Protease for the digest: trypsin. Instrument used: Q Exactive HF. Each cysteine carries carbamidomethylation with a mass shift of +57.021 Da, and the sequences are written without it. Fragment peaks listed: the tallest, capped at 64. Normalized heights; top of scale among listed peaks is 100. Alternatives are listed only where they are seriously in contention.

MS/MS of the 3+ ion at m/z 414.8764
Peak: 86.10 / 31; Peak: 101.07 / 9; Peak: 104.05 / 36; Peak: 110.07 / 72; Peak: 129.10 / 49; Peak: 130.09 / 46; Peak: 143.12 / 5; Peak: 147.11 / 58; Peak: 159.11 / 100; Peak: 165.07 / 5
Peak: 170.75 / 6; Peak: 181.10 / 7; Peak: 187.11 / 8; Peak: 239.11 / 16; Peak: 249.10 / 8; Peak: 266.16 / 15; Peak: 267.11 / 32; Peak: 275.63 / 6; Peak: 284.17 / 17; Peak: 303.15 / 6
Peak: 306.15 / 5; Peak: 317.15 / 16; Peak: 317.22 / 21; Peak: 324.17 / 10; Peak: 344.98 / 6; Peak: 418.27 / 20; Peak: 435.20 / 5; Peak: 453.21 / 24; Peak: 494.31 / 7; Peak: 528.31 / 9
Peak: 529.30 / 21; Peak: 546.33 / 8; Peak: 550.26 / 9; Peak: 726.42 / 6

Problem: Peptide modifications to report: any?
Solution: Yes. Present: oxidation on M6.

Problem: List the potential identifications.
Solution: SVHEPM[Oxidation]QTGIK, near certain

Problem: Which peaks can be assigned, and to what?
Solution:
y(1): 147.11
y(3): 317.22
y(3)^2: 159.11
y(4): 418.27
y(5): 546.33
b(2): 187.11
b(3): 324.17
b(4): 453.21
b(5): 550.26
b(5)^2: 275.63
y(1)-H2O: 129.10
y(1)-NH3: 130.09
y(5)-H2O: 528.31
y(5)-NH3: 529.30
b(3)-H2O: 306.15
b(4)-H2O: 435.20
internal HE-CO: 239.11
internal HE-H2O: 249.10
internal HE: 267.11
Imm-L/I: 86.10
Imm-Q: 101.07
Imm-M: 104.05
Imm-H: 110.07

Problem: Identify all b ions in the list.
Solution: b2, b3, b4 and b5.

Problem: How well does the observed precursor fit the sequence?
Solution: Calculated m/z 414.8764 implies an error of 0.0 ppm.

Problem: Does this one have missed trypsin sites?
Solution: Zero missed sites.

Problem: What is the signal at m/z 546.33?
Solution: m/z 546.33 is labelled y(5), which refers to the last 5 residues (QTGIK), charge 1+.